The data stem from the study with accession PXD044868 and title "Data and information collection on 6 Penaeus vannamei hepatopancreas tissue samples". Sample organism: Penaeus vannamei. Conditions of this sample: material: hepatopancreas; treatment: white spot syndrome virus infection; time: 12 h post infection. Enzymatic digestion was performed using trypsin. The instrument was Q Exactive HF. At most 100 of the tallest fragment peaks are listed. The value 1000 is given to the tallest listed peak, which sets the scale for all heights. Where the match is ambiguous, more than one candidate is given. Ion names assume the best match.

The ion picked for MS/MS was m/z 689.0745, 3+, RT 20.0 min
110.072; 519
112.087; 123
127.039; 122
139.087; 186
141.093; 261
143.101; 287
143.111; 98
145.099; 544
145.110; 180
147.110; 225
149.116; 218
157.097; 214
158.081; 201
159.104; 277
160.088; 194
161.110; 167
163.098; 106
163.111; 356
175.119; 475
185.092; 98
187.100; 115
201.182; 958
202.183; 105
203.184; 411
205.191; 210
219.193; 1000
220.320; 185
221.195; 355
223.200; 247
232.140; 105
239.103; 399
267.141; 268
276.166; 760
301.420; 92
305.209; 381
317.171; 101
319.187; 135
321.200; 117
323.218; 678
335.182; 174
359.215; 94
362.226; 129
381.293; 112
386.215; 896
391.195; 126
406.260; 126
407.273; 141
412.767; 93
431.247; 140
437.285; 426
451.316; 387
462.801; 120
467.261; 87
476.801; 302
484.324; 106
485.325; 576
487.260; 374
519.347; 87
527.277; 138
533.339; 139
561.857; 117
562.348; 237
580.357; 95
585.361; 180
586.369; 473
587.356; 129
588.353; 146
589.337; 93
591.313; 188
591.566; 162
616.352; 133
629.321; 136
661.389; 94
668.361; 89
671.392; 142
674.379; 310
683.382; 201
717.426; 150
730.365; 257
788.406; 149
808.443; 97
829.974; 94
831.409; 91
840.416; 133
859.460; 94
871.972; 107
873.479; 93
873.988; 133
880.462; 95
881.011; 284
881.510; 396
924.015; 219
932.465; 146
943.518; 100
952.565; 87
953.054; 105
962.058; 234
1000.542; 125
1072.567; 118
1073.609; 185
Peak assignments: 451.316 y1 +K[+304.2054], 580.357 y2 +E, 717.426 y3 +H, 359.215 y3++, 943.518 y5 +PE, 1000.542 y6 +G, 476.801 b3++ +[+304.2054]-K[+304.2054]SQ, 533.339 b4++ +L, 561.857 b5++ +G, 562.348 y2-H2O, 110.072 immonium H, 305.209 cleaved tag
Shortlist:
1. [+304.2054]-K[+304.2054]SQLGPEHEK[+304.2054] - 65%
Neutral mass: 2064.202 Da